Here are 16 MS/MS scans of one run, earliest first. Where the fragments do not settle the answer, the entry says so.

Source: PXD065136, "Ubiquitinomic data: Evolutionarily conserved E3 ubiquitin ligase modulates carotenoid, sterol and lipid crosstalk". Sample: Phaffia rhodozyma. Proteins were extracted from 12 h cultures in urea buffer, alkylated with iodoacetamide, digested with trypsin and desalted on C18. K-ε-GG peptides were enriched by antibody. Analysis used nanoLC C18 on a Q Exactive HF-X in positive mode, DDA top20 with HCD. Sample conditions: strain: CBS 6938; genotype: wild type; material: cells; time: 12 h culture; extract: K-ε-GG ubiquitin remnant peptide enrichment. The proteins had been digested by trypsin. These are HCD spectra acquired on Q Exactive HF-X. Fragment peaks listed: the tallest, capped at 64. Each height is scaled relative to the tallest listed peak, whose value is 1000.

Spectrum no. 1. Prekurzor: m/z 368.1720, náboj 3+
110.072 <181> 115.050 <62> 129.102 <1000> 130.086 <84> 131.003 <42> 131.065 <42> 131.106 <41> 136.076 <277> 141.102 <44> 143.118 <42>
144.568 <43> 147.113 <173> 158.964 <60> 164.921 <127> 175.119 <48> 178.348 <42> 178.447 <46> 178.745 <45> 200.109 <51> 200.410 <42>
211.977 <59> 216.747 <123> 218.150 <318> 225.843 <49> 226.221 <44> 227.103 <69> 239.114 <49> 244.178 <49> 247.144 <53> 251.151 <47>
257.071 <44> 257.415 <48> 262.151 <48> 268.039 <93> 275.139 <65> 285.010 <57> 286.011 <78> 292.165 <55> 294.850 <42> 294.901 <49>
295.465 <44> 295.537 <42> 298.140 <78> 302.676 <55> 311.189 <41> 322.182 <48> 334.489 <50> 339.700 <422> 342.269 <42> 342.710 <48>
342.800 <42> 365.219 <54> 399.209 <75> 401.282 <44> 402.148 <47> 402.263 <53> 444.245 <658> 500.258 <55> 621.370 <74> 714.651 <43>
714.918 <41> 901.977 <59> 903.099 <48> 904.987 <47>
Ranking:
* THNSYTHSR, 40%
* none of these, 60%
Measured neutral mass: 1101.494 Da
Assigned peaks: 136.076 Y immonium; 110.072 H immonium; 399.209 y(3)+; 500.258 y(4)+; 200.109 y(3)++; 334.489 y(8)+++; 239.114 b(2)+; 262.151 y(2)+; 175.119 y(1)+

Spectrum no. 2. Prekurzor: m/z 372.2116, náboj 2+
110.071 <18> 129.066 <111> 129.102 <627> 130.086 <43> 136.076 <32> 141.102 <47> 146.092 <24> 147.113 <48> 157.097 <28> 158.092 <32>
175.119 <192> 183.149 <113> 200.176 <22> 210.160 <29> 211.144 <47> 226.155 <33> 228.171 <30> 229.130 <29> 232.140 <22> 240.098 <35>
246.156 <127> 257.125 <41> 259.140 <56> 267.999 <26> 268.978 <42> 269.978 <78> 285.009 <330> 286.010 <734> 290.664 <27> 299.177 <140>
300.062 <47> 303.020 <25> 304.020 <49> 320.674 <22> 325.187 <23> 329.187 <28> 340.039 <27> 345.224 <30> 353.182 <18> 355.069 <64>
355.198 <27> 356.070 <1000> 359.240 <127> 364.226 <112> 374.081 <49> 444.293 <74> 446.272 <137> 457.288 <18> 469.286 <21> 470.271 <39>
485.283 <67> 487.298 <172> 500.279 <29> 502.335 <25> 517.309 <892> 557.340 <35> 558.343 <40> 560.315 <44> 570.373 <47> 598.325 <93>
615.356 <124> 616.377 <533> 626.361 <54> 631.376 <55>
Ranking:
* GAQQIAR, 85%
* none of these, 15%
Calculated monoisotopic mass: 742.4086 Da; Intensity explained: 16%; Bonds covered: 5 of 6; Measured neutral mass: 742.409 Da
Assigned peaks: 175.119 y(1)+; 487.298 y(4)+; 359.240 y(3)+; 246.156 y(2)+; 615.356 y(5)+; 129.066 b(2)+; 598.325 y(5)-NH3+; 257.125 b(3)+; 470.271 y(4)-NH3+; 240.098 b(3)-NH3+; 158.092 y(1)-NH3+; 229.130 a(3)+; 469.286 y(4)-H2O+

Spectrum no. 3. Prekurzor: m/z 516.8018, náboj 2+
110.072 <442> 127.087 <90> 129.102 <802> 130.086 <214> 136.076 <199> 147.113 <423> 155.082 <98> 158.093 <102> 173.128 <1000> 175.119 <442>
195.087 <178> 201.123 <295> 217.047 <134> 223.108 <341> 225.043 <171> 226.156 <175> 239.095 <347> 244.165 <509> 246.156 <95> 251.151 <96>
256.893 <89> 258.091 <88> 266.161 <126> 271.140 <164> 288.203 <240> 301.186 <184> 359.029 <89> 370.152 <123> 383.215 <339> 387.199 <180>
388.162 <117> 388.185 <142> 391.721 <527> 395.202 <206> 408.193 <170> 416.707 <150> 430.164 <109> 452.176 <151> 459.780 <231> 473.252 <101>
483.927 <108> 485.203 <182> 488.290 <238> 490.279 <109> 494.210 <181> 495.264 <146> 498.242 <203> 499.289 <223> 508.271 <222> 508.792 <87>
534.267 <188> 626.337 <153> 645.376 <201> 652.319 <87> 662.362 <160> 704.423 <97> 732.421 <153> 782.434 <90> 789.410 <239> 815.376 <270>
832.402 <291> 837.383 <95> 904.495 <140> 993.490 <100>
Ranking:
* RGLYK(+114.04)GPK, 75%
* none of these, 25%
Measured neutral mass: 1031.589 Da
Assigned peaks: 129.102 y(1)-H2O+; 244.165 y(2)+; 147.113 y(1)+; 130.086 y(1)-NH3+; 136.076 Y immonium; 301.186 y(3)+; 226.156 y(2)-H2O+; 732.421 b(5)+; 490.279 b(4)+; 473.252 b(4)-NH3+; 704.423 a(5)+

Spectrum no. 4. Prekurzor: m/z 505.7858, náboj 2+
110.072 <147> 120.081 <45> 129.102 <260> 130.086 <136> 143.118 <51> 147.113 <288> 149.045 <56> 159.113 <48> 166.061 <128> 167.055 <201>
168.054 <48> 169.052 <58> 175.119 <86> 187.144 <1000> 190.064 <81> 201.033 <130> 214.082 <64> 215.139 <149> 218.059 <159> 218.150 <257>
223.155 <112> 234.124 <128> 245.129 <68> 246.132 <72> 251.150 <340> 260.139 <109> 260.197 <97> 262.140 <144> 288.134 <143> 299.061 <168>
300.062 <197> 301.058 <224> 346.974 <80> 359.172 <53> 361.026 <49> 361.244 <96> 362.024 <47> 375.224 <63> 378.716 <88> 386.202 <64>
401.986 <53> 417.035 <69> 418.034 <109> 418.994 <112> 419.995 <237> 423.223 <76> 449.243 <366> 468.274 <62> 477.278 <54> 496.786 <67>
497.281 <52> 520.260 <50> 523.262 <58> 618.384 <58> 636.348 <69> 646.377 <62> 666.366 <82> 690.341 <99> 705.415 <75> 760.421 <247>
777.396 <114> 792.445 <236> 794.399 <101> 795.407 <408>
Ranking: unknown
Measured neutral mass: 1009.557 Da

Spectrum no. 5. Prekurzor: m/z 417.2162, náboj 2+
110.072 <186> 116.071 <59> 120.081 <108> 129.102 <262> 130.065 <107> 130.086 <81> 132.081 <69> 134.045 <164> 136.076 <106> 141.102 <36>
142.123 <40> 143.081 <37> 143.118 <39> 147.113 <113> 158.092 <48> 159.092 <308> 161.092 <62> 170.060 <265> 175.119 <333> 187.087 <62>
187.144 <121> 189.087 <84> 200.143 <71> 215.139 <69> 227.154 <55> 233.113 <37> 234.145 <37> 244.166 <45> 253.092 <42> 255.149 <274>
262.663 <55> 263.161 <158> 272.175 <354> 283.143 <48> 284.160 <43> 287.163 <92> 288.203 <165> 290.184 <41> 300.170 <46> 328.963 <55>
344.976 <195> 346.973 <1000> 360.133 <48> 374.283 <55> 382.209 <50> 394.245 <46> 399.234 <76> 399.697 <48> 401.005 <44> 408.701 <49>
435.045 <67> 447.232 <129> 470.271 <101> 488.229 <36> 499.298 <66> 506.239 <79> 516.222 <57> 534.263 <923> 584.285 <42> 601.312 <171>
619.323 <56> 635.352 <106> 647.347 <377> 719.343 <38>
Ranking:
* WLSGQSR, 85%
* none of these, 15%
Calculated monoisotopic mass: 832.4192 Da; Intensity explained: 31%; Bonds covered: 4 of 6; Measured neutral mass: 832.418 Da
Assigned peaks: 534.263 y(5)+; 647.347 y(6)+; 272.175 a(2)+; 175.119 y(1)+; 159.092 W immonium; 447.232 y(4)+; 408.701 p-NH3++; 158.092 y(1)-NH3+; 300.170 b(2)+

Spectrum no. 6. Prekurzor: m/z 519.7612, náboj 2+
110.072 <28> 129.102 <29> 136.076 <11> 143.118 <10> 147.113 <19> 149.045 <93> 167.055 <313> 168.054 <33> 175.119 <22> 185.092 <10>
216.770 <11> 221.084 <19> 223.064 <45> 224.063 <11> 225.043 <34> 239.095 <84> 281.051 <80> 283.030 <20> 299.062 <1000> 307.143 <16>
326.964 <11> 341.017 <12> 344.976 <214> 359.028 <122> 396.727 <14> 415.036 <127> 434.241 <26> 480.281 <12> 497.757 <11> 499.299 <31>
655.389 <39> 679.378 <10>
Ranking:
* ETEAQYGIK, 55%
* none of these, 45%
Measured neutral mass: 1037.508 Da
Assigned peaks: 129.102 y(1)-H2O+; 147.113 y(1)+; 480.281 y(4)+; 136.076 Y immonium; 679.378 y(6)+

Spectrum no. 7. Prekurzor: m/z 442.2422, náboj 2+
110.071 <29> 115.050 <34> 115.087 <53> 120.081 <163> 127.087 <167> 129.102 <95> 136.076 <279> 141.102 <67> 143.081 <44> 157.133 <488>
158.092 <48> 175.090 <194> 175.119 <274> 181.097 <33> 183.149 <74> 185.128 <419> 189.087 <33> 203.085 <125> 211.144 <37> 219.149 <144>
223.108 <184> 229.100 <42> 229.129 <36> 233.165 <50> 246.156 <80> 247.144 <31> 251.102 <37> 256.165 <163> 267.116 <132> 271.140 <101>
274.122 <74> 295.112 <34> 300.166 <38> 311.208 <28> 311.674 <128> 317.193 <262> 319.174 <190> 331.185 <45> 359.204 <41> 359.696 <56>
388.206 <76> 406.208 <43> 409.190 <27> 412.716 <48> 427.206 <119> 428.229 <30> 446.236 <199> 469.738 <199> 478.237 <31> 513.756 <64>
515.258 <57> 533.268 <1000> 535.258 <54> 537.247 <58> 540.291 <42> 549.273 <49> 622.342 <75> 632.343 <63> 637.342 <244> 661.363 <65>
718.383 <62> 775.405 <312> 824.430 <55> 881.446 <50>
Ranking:
* VFPIHDR, 65%
* none of these, 35%
Measured neutral mass: 882.470 Da
Assigned peaks: 175.119 y(1)+; 637.342 y(5)+; 319.174 y(5)++; 120.081 F immonium; 219.149 a(2)+; 427.206 y(3)+; 158.092 y(1)-NH3+; 540.291 y(4)+; 247.144 b(2)+; 110.071 H immonium; 409.190 y(3)-H2O+

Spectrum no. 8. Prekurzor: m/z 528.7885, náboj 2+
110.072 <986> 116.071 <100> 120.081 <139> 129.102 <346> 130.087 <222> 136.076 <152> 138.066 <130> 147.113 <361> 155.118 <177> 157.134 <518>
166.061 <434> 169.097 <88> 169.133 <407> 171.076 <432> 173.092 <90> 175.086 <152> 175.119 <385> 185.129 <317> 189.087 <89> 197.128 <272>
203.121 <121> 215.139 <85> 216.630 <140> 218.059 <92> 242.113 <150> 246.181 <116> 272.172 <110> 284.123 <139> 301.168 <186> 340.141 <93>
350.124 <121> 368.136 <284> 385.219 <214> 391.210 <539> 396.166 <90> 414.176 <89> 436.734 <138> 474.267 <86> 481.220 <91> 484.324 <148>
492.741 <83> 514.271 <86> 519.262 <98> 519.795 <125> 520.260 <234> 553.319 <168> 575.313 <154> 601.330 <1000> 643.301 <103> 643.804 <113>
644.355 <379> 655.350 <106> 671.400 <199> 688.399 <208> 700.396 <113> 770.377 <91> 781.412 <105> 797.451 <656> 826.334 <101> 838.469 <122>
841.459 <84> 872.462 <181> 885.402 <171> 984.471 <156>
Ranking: unassigned
Measured neutral mass: 1055.562 Da

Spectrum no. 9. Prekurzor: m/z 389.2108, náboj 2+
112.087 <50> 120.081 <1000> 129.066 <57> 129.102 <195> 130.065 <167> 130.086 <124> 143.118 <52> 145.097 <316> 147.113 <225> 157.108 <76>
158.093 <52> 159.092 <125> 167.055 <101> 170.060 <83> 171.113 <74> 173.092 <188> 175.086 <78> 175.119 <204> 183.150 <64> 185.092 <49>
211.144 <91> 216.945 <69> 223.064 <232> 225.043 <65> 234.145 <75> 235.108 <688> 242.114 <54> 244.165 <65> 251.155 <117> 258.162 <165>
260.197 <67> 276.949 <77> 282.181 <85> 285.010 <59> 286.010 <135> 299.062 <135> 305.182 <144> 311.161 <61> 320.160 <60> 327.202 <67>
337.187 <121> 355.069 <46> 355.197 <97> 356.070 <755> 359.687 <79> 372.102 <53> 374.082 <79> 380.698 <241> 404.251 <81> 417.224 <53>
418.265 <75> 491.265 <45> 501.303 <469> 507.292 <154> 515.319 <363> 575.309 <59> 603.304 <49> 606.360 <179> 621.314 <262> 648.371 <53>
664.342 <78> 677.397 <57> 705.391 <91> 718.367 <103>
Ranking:
* DFPLASK, 90%
Calculated monoisotopic mass: 776.4069 Da; Intensity explained: 36%; Bonds covered: 5 of 6; Measured neutral mass: 776.407 Da
Assigned peaks: 120.081 F immonium; 235.108 a(2)+; 515.319 y(5)+; 380.698 p-NH3++; 147.113 y(1)+; 129.102 y(1)-H2O+; 258.162 y(5)++; 305.182 y(3)+; 130.086 y(1)-NH3+; 282.181 internal PLA; 418.265 y(4)+; 234.145 y(2)+

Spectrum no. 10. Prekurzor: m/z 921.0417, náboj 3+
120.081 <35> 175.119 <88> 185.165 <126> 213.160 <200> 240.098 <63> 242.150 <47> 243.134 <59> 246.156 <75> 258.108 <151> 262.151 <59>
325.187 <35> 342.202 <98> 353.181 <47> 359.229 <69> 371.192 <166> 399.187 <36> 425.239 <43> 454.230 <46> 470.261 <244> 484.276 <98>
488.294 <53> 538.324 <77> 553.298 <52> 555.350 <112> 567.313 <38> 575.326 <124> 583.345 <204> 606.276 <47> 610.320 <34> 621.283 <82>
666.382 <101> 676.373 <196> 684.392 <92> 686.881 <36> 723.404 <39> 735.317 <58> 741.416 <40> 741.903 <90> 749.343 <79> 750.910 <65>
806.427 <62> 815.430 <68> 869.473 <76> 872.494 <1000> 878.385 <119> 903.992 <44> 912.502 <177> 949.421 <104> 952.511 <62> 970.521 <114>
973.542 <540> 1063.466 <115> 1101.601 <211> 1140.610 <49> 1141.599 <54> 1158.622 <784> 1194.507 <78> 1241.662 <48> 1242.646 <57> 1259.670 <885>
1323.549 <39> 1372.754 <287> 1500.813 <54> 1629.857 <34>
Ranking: no confident match
Measured neutral mass: 2760.103 Da

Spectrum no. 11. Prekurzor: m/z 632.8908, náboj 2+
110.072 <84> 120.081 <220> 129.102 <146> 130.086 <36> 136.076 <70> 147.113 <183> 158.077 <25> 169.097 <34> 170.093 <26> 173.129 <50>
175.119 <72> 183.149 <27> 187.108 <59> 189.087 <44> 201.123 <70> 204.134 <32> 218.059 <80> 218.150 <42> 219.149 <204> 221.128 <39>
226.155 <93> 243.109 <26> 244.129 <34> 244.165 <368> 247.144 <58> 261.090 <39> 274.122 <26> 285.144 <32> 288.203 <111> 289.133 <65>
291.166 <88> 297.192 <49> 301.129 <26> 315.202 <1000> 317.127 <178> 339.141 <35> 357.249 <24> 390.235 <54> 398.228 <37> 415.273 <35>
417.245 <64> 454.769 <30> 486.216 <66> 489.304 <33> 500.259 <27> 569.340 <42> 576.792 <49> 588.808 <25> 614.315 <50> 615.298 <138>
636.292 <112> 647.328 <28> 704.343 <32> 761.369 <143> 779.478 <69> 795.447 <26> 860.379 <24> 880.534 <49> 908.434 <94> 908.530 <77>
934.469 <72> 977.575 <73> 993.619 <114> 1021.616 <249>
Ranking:
* SLVNRPQLLPK, 75%
* none of these, 25%
Measured neutral mass: 1263.767 Da
Assigned peaks: 244.165 y(2)+; 1021.616 b(9)+; 147.113 y(1)+; 129.102 y(1)-H2O+; 993.619 a(9)+; 226.155 y(2)-H2O+; 908.530 b(8)+; 201.123 b(2)+; 173.129 a(2)+; 880.534 a(8)+; 398.228 b(7)++; 130.086 y(1)-NH3+; 454.769 b(8)++; 795.447 b(7)+; 357.249 y(3)+

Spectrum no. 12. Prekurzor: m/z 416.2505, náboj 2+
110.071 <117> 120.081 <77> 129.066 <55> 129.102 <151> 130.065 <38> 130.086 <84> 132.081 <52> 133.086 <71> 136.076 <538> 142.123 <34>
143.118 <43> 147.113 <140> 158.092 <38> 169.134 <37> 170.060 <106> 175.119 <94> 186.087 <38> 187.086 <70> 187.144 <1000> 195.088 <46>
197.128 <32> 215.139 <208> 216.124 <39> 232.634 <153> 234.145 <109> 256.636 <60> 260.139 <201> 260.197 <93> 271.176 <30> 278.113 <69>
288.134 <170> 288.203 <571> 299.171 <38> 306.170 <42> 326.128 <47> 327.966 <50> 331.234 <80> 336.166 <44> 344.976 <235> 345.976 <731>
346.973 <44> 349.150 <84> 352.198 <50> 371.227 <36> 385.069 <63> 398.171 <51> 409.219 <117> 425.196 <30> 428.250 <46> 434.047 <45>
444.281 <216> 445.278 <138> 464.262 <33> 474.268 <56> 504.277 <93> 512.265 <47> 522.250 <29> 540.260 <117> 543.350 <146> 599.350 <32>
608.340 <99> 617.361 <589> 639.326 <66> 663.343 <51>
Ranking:
* TILTDIR, 40%
* none of these, 60%
Measured neutral mass: 830.486 Da
Assigned peaks: 187.144 a(2)+; 617.361 y(5)+; 288.203 y(2)+; 215.139 b(2)+; 175.119 y(1)+; 504.277 y(4)+; 158.092 y(1)-NH3+; 197.128 b(2)-H2O+; 599.350 y(5)-H2O+; 271.176 y(2)-NH3+

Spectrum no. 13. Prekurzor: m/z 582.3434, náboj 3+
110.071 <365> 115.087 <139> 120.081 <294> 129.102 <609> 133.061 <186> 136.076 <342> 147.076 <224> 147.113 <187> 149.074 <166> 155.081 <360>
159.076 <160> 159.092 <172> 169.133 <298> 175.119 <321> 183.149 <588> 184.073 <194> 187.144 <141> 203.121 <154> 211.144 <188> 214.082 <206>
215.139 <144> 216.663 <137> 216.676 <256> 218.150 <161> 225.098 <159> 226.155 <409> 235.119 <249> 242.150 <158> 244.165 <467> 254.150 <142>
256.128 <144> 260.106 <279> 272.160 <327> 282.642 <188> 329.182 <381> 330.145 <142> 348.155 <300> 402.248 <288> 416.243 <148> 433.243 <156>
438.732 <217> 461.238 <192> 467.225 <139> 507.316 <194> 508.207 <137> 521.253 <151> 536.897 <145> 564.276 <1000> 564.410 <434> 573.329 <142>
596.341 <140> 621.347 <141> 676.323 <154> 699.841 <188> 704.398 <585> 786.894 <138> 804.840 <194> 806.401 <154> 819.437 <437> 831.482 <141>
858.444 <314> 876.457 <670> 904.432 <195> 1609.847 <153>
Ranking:
* LQNHKPIPIPSYIPK, 85%
* none of these, 15%
Calculated monoisotopic mass: 1744.0036 Da; Intensity explained: 22%; Bonds covered: 6 of 14; Measured neutral mass: 1744.008 Da
Assigned peaks: 129.102 y(1)-H2O+; 704.398 y(6)+; 244.165 y(2)+; 226.155 y(2)-H2O+; 110.071 H immonium; 136.076 Y immonium; 147.113 y(1)+; 242.150 b(2)+; 416.243 b(7)++; 621.347 b(5)+; 831.482 b(7)+

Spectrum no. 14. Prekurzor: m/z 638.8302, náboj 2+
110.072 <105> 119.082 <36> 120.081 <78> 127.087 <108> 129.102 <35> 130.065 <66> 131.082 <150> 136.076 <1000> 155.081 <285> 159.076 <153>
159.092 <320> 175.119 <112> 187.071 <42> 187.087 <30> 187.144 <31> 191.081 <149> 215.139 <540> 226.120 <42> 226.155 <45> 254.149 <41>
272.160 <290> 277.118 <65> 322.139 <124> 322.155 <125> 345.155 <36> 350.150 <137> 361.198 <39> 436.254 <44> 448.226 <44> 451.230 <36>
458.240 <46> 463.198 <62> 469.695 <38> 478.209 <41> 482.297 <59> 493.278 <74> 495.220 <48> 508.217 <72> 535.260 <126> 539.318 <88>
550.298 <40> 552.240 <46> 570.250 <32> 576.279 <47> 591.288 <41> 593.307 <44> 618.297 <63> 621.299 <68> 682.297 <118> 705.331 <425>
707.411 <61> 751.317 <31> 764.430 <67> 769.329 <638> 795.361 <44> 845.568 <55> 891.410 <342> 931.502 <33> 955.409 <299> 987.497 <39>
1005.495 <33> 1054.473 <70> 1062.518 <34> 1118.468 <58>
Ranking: no confident match
Measured neutral mass: 1275.646 Da

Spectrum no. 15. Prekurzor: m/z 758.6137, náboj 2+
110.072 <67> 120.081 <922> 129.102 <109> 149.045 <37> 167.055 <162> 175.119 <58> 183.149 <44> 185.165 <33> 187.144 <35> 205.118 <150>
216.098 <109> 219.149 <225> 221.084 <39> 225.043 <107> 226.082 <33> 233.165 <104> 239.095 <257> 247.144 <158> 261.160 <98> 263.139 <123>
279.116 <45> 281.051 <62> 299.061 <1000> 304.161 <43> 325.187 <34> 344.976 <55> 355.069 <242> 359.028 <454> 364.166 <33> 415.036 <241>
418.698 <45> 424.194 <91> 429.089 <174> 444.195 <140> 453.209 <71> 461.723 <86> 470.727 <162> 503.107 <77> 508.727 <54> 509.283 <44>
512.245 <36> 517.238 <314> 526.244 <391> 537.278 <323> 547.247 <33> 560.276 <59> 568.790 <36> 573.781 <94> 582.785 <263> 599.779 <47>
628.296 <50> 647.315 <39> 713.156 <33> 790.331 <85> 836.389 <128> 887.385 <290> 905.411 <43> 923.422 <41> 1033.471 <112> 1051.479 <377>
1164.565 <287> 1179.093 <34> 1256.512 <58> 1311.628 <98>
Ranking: none found
Measured neutral mass: 1515.213 Da

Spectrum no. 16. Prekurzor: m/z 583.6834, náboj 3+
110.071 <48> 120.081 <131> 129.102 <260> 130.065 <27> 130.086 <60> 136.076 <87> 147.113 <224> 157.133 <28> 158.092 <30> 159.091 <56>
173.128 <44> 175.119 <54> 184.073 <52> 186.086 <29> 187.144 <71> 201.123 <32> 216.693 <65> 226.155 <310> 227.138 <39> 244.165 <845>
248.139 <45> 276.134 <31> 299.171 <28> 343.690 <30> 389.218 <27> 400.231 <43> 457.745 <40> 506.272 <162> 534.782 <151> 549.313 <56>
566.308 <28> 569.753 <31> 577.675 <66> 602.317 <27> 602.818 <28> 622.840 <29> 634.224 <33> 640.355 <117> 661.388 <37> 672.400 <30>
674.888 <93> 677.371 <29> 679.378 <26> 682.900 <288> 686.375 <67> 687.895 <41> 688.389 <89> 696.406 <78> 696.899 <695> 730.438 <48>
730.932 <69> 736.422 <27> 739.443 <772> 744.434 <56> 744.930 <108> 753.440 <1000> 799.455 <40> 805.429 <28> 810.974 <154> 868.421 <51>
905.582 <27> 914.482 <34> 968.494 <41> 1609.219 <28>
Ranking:
* QFLWRPRPPTLLPK, 90%
Calculated monoisotopic mass: 1748.0250 Da; Intensity explained: 58%; Bonds covered: 6 of 13; Measured neutral mass: 1748.028 Da
Assigned peaks: 753.440 b(12)++; 244.165 y(2)+; 696.899 b(11)++; 226.155 y(2)-H2O+; 129.102 y(1)-H2O+; 147.113 y(1)+; 120.081 F immonium; 640.355 b(10)++; 744.930 b(12)-NH3++; 688.389 b(11)-NH3++; 577.675 p-H2O+++; 130.086 y(1)-NH3+; 549.313 internal PRPPT; 159.091 W immonium; 744.434 b(12)-H2O++; 248.139 a(2)+; 687.895 b(11)-H2O++; 227.138 y(2)-NH3+; 276.134 b(2)+; 672.400 y(11)-NH3++; 389.218 b(3)+